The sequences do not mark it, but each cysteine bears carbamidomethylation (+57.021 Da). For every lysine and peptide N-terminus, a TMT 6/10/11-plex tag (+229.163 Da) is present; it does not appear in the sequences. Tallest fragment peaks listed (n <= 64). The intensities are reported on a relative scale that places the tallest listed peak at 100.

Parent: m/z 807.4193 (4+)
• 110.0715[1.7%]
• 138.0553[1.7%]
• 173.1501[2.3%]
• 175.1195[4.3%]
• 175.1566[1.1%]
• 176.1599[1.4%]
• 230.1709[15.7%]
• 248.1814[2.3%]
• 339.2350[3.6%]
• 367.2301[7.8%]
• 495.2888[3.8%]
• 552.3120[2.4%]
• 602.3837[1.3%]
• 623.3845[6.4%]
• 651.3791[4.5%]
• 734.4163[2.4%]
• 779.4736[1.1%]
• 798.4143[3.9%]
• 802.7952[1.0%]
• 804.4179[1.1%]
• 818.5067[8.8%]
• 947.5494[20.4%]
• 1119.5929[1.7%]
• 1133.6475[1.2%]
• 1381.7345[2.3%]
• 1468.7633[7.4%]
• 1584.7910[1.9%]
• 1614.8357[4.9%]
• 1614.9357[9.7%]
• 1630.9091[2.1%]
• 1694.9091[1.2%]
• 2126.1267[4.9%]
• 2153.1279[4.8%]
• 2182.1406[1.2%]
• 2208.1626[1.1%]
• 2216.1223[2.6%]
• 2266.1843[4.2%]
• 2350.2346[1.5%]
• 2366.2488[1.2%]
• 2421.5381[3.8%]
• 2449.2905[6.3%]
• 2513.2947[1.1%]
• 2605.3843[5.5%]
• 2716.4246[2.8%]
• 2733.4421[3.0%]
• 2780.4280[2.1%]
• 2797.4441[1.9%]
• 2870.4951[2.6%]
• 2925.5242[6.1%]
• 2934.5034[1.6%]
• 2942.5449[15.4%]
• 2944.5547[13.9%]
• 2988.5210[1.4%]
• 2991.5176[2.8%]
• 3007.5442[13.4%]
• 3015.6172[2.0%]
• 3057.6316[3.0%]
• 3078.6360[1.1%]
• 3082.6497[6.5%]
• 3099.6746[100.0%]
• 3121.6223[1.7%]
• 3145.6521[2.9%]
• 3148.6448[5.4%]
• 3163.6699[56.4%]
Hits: {"HQGVM(ox)VGM(ox)GQKDSYVGDEAQSKR": "99%"}
Modifications: oxidation on M5 and oxidation on M8 | Calculated monoisotopic mass: 3225.6479 Da | Precursor error: +0.1 ppm | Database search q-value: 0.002 | Measured neutral mass: 3225.648 Da
Ions assigned:
mz,ion
175.1195,y1
818.5067,y5
947.5494,y6
1119.5929,y8
1381.7345,y10
1468.7633,y11
2126.1267,y15
367.2301,b1
495.2888,b2
552.3120,b3
651.3791,b4
798.4143,b5
602.3837,y3-NH3
2266.1843,y17-CH4SO
734.4163,b5-CH4SO
1694.9091,b12-CH4SO
2216.1223,b17-CH4SO
339.2350,a1
623.3845,a4
110.0715,immonium H
230.1709,tag ion

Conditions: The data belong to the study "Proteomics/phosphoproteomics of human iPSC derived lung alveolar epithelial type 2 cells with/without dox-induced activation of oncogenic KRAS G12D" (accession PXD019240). Sample from Homo sapiens. Tryptic digestion, TMT 10-plex labelling of eight samples, pooling, basic reversed-phase HPLC into 12 fractions; each fraction analysed directly for proteome and after phosphopeptide enrichment; HCD on Q Exactive HF-X; MaxQuant/Andromeda peak lists. Sample conditions: strain: iPSC line with NKX2-1 GFP and SFTPC tdTomato reporters; material: iPSC-derived alveolar epithelial type 2 cells; genotype: doxycycline-inducible KRAS G12D in AAVS1; extract: whole proteome; tmt mix: doxycycline vs vehicle. Proteins were cut into peptides with trypsin. Recorded on Q Exactive HF-X. Peaks come from MaxQuant's processed lists, in which most multiply charged fragments are given as 1+.